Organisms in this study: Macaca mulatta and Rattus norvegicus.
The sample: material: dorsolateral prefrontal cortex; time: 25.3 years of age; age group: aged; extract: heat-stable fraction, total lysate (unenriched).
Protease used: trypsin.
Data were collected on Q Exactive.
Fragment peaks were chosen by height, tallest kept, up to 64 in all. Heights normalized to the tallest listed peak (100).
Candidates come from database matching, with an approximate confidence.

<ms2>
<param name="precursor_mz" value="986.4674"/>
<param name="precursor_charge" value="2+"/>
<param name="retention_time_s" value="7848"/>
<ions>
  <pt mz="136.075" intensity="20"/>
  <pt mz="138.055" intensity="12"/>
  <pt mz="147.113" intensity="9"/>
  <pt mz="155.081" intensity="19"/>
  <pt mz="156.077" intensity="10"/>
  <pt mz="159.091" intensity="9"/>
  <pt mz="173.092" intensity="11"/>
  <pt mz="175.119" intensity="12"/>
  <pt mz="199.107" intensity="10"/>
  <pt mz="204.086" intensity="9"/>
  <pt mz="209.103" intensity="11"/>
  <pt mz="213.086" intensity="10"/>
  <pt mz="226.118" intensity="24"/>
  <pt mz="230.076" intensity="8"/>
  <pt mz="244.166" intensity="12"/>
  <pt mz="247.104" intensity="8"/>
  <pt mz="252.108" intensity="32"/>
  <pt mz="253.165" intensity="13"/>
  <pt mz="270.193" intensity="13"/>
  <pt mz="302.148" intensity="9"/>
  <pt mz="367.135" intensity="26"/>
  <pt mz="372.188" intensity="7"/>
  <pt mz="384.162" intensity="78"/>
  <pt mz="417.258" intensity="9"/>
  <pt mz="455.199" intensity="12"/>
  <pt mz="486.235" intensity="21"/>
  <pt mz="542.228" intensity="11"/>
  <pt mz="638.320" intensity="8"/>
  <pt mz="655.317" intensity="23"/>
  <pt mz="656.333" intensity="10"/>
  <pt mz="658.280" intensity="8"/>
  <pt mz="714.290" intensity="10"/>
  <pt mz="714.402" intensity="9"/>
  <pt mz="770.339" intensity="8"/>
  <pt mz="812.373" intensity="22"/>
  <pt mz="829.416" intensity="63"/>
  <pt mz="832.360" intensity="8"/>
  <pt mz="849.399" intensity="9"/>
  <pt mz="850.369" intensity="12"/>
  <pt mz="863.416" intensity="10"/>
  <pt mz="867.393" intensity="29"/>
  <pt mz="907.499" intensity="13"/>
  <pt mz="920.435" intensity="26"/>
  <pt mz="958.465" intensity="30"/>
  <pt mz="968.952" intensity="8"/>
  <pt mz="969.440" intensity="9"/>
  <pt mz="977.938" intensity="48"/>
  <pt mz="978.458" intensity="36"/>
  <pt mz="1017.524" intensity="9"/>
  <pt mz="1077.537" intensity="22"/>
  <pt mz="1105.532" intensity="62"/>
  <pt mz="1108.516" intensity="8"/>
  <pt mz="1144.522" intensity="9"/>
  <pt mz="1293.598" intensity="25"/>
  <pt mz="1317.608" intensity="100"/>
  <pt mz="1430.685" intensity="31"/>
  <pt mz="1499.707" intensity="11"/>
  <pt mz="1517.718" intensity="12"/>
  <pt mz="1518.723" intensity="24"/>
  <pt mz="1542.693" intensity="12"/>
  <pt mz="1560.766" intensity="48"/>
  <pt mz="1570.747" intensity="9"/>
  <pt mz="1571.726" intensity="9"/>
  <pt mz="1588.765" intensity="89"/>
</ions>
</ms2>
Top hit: LRFPAEDEFPDLSAHNN
Confidence: confident, 99%
Close rivals: none
Calculated monoisotopic mass: 1970.9123 Da
Cleavages seen: 13 of 16
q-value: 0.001
Protein's organism: Macaca mulatta
Observed mass: 1970.920 Da
Termini: one end was not made by the enzyme
Fragment ions: {"1317.608": "b11", "1588.765": "b14", "384.162": "y3", "829.416": "b7", "1105.532": "b9", "977.938": "precursor-NH3++", "1560.766": "a14", "252.108": "int(HN)", "1430.685": "b12", "958.465": "b8", "867.393": "y8", "367.135": "y3-NH3", "920.435": "b16++", "655.317": "y6", "1077.537": "a9", "270.193": "b2", "253.165": "b2-NH3", "1517.718": "b13", "455.199": "y4", "850.369": "y8-NH3", "542.228": "y5", "1499.707": "b13-H2O", "209.103": "int(AH)", "213.086": "int(PD)", "863.416": "b15++", "1571.726": "b14-NH3", "417.258": "b3", "714.402": "b6", "1570.747": "b14-H2O", "849.399": "y8-H2O", "770.339": "y7", "247.104": "y2", "230.076": "y2-NH3"}